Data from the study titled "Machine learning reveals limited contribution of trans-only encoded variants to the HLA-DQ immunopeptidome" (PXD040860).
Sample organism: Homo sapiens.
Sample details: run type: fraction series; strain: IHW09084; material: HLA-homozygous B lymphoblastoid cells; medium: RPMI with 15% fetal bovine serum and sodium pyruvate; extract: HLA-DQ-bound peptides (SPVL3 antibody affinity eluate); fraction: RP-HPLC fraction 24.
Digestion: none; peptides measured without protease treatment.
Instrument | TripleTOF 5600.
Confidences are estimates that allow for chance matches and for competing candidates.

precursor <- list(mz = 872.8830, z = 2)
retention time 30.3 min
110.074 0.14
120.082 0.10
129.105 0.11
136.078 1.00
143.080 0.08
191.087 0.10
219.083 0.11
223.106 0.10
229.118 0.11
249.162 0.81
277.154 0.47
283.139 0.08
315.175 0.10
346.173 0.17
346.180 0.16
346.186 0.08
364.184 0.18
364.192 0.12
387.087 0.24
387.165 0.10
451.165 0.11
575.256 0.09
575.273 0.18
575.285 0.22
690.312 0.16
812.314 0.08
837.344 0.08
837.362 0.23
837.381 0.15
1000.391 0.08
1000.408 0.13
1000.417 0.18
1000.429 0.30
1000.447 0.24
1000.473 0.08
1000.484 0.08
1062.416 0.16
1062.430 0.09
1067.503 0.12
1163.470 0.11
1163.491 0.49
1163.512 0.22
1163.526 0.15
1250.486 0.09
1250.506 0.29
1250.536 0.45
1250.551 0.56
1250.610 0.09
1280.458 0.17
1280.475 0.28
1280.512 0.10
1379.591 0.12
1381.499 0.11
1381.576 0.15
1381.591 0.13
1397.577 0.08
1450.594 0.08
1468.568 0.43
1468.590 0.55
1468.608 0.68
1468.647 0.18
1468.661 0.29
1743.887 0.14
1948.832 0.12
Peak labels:
575.273: y5
690.312: y6
837.381: y7
1000.429: y8
1163.491: y9
1250.536: y10
1381.576: y11
1468.608: y12
277.154: b2
364.184: b3
1450.594: y12-H2O
346.173: b3-H2O
249.162: a2
387.165: internal DRD
120.082: Imm-F
136.078: Imm-Y
Likeliest peptide: YLSMSYYFDRDDVA
How sure: 99%
Monoisotopic mass: 1743.7450 Da | Cleavages seen: 8 of 13 | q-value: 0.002 | Source protein: Ferritin heavy chain (FTH1, P02794) | Protein's organism: Homo sapiens | Neutral mass: 1743.751 Da